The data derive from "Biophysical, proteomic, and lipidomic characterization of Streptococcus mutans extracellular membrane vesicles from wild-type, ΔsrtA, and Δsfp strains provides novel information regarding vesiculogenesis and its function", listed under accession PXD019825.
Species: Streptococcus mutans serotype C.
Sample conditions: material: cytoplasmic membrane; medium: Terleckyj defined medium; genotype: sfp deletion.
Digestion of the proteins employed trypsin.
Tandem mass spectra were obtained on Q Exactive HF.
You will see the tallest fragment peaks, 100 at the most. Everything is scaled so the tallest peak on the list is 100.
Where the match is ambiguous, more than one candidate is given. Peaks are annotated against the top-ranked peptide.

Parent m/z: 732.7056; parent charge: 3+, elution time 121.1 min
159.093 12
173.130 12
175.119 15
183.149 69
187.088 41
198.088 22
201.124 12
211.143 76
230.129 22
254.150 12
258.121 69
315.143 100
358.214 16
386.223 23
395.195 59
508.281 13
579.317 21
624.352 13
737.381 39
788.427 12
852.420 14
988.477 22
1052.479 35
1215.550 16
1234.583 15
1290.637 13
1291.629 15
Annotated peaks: 395.20 y3; 508.28 y4; 579.32 y5; 737.38 y7; 852.42 y8; 1052.48 y10; 1215.55 y11; 258.12 b2; 315.14 b3; 624.35 b6; 230.13 a2; 183.15 int. PL-CO; 211.14 int. PL; 254.15 int. GVP; 358.21 int. PIF; 159.09 imm W
What it could be:
1. AWGVPLPIFYAEDGTAIM(+15.99)TK (very high)
Modifications: oxidation on M18 | Residues whose order the peaks leave open: A1-W2, V4-L6, P7-F9, A11-E12, G14-T15, M18-K20